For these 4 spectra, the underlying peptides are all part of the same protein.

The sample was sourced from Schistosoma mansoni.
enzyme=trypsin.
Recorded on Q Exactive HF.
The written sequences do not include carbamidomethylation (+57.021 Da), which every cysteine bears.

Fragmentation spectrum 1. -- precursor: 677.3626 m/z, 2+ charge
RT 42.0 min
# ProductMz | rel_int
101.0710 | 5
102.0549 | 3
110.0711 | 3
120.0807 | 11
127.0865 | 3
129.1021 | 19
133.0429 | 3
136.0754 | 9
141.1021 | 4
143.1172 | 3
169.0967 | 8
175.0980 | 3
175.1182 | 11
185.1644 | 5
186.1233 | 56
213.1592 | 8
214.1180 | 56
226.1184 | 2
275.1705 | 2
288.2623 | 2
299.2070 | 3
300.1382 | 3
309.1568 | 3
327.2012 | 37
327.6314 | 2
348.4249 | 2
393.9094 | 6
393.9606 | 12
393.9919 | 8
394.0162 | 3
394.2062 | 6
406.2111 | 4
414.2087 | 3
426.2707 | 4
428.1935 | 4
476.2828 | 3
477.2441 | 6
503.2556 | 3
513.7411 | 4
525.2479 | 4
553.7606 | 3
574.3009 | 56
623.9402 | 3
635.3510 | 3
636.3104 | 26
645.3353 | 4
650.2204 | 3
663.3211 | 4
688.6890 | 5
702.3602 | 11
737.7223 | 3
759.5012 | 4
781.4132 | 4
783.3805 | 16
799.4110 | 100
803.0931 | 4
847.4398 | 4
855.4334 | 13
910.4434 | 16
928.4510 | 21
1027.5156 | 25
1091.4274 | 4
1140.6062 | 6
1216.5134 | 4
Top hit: NVIVEPGAPAMGAK (confident, 99%)
Fragment assignments: {"imm. E": 102.0549, "y1-H2O": 129.1021, "int. AP-CO": 141.1021, "int. AP": 169.0967, "int. VI-CO": 185.1644, "a2": 186.1233, "int. VI": 213.1592, "b2": 214.1180, "int. PGA": 226.1184, "y3": 275.1705, "a3": 299.2070, "int. PAM": 300.1382, "b3": 327.2012, "int. PGAPA": 394.2062, "y4": 406.2111, "b4": 426.2707, "int. PAMGA": 428.1935, "y5": 477.2441, "int. PGAPAM": 525.2479, "y6": 574.3009, "y7": 645.3353, "y8": 702.3602, "y9": 799.4110, "y10-H2O": 910.4434, "y10": 928.4510, "y11": 1027.5156, "y12": 1140.6062}

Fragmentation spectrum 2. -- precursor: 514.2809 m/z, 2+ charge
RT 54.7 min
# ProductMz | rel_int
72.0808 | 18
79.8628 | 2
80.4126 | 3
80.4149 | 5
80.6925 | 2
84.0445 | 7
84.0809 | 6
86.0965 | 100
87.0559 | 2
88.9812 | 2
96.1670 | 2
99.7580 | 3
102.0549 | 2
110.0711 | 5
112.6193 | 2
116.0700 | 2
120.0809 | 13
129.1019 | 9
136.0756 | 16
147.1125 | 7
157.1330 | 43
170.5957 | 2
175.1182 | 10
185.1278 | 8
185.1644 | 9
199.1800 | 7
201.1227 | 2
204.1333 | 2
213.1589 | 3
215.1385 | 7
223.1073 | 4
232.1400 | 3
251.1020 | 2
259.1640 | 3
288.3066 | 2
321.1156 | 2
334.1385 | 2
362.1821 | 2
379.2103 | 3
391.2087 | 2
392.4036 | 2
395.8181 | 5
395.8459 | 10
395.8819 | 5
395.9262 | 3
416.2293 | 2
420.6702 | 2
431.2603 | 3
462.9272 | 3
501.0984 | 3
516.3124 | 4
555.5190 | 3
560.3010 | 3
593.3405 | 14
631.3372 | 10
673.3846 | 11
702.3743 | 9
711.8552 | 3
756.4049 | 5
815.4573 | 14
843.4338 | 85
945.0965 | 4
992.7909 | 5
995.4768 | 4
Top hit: AISYTLFGR (confident, 99%)
Fragment assignments: {"imm. L/I": 86.0965, "imm. F": 120.0809, "imm. Y": 136.0756, "a2": 157.1330, "y1": 175.1182, "b2": 185.1278, "int. IS": 201.1227, "int. TL": 215.1385, "int. SY-CO": 223.1073, "y2": 232.1400, "int. SY": 251.1020, "y3-NH3": 362.1821, "y3": 379.2103, "y5": 593.3405, "b6-H2O": 631.3372, "y6": 756.4049, "y7": 843.4338}

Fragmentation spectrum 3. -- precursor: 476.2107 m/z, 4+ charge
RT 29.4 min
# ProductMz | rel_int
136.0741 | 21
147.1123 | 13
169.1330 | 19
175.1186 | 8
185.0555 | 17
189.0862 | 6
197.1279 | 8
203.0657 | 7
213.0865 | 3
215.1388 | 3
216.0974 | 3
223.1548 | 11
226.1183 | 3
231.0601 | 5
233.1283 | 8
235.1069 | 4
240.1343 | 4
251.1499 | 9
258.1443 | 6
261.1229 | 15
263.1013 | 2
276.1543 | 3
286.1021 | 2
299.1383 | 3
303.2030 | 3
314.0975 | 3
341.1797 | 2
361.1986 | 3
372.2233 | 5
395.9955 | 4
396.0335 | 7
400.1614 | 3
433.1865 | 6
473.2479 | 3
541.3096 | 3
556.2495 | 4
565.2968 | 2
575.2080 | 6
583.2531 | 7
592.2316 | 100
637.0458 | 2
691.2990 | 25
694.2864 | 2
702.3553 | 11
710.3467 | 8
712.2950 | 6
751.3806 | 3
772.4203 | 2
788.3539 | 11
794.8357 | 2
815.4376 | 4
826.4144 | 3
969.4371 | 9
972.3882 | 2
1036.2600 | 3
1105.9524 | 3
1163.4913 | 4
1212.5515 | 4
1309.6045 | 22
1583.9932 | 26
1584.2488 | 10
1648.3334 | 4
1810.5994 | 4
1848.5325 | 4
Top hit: FDDTNPDKEKECFEK (confident, 99%)
Fragment assignments: {"y1": 147.1123, "a2": 235.1069, "y2-H2O": 258.1443, "b2": 263.1013, "y2": 276.1543, "b5-H2O": 575.2080, "y4": 583.2531, "y5-H2O": 694.2864, "y5": 712.2950, "y7": 969.4371, "y9": 1212.5515, "y10": 1309.6045}
Likely also present: HLHFDGVK, charge 2, m/z 476.75; its peaks: b2 251.1499, y3 303.2030, y5 565.2968, y6 702.3553, y7 815.4376

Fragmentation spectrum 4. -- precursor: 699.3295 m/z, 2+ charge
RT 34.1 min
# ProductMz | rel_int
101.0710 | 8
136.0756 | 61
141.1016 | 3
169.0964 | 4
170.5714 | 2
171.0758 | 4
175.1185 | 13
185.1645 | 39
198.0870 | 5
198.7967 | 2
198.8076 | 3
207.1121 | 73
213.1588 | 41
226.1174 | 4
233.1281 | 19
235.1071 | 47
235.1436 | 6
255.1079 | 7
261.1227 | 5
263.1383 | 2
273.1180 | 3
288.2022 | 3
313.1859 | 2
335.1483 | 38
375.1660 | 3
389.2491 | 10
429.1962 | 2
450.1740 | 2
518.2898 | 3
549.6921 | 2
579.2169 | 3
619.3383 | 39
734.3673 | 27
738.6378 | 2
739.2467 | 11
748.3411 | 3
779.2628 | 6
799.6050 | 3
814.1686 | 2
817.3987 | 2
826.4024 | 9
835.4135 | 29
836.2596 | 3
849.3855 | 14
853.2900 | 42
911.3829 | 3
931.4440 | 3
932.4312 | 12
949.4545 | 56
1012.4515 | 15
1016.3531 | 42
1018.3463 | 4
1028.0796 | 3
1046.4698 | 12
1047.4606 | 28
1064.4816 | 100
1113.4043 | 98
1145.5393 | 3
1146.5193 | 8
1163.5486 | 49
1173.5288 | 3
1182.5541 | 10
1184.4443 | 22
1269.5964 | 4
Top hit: AYVDNTDTETIR (confident, 99%)
Fragment assignments: {"imm. Y": 136.0756, "y1": 175.1185, "a2": 207.1121, "b2": 235.1071, "int. YV-CO": 235.1436, "int. YV": 263.1383, "y2": 288.2022, "y3": 389.2491, "y4": 518.2898, "y5": 619.3383, "y6": 734.3673, "y7-H2O": 817.3987, "y7": 835.4135, "y8-H2O": 931.4440, "y8-NH3": 932.4312, "y8": 949.4545, "y9-H2O": 1046.4698, "y9-NH3": 1047.4606, "y9": 1064.4816, "y10-H2O": 1145.5393, "y10-NH3": 1146.5193, "y10": 1163.5486}
Likely also present: VLAPYNCEDCR, charge 2, m/z 698.80; its peaks: b2 213.1588, y2 335.1483, y3 450.1740, y4 579.2169, y5 739.2467, y6 853.2900, y7 1016.3531, y8 1113.4043, y9 1184.4443

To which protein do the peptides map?
Proline--tRNA ligase (A0A3Q0KMZ1).

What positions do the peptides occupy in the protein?
FDDTNPDKEKECFEK (220-234), AYVDNTDTETIR (273-284), NVIVEPGAPAMGAK (1288-1301), AISYTLFGR (1336-1344).

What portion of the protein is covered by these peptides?
Of 1346 residues, they cover 50 (4%).